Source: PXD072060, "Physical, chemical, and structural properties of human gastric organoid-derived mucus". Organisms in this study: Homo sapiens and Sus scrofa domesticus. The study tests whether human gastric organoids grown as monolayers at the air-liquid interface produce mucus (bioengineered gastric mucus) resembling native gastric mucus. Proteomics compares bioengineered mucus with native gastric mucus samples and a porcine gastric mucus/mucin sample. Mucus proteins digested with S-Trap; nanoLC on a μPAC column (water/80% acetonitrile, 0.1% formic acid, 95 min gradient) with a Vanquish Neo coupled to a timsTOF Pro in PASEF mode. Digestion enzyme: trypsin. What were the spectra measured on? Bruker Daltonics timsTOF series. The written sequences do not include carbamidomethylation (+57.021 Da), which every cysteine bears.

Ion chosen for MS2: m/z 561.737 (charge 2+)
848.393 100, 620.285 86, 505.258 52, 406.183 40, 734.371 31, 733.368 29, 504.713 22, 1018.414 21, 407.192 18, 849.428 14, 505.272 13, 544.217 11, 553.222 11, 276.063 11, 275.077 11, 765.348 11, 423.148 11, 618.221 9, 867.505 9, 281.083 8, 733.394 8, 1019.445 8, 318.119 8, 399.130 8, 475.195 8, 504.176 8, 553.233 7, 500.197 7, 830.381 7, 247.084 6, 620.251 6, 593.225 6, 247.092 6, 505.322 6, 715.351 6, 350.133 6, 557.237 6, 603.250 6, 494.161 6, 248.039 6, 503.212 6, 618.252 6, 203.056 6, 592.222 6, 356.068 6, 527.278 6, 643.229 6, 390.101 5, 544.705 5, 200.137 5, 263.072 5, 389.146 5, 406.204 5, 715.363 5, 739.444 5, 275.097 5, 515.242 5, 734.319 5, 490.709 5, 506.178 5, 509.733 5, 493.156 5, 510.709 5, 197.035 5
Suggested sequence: NCDLDVACR - 99%
Molecular formula: C42H71N15O17S2; Calculated mass: 1121.4594 Da; Cleavages seen: 6 of 8; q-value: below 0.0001
Assigned peaks: {"a2": 247.084, "b2": 275.077, "int. CD": 276.063, "y2-NH3": 318.119, "int. CDL": 389.146, "b3": 390.101, "y3": 406.183, "int. CDLD": 504.176, "y8++": 504.713, "y4": 505.258, "parent-NH3++": 553.222, "y5-NH3": 603.250, "b5": 618.221, "y5": 620.285, "y6-H2O": 715.351, "y6": 733.368, "y7-H2O": 830.381, "y7": 848.393}